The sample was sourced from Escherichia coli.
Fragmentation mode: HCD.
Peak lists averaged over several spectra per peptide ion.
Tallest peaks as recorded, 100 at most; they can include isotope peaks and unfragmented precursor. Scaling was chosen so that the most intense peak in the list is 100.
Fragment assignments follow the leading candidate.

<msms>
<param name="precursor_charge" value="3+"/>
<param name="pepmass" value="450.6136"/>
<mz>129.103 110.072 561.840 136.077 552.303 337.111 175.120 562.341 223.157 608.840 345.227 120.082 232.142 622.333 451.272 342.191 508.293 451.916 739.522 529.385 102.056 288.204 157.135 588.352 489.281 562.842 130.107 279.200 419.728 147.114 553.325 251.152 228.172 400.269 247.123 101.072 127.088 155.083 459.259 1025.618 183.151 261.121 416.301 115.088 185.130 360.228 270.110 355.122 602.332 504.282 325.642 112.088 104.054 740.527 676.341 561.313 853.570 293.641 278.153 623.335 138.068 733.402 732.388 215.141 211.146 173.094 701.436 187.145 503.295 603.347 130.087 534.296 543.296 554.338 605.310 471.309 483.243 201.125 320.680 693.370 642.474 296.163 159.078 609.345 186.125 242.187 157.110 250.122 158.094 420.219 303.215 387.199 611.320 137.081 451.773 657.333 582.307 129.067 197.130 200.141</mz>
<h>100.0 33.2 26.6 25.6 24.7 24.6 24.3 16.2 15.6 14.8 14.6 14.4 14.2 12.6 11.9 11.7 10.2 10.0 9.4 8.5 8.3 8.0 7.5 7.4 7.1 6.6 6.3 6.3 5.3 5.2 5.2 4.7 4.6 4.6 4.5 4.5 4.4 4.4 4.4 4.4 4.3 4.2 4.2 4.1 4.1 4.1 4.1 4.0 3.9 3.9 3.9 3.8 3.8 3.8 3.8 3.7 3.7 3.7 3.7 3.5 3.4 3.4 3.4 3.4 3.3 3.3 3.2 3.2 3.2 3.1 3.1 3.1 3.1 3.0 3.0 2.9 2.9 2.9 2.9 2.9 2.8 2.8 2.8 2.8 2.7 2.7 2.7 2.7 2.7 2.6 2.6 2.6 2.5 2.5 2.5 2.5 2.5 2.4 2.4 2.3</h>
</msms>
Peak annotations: 175.120 y1 +R, 303.215 y2 +K, 416.301 y3 +L, 529.385 y4 +L, 642.474 y5 +L, 739.522 y6 +P, 853.570 y7 +N, 1025.618 y9 +GD, 561.840 y10 2+ +P, 228.172 b2 +VK, 611.320 b6, 157.110 y1-H2O, 158.094 y1-NH3, 200.141 y3-NH3 2+, 553.325 y10-NH3 2+, 211.146 b2-NH3, 459.259 b9-NH3 2+, 112.088 Imm-R-NH3, 562.341 y10 2+ iso1, 562.842 y10 2+ iso2, 740.527 y6 iso1
Proposed peptide: VKPGDNPLLLKR
Match confidence: 99%
Molecular formula: C61H108N18O16 | Calculated mass: 1348.8191 Da | Organism: Escherichia coli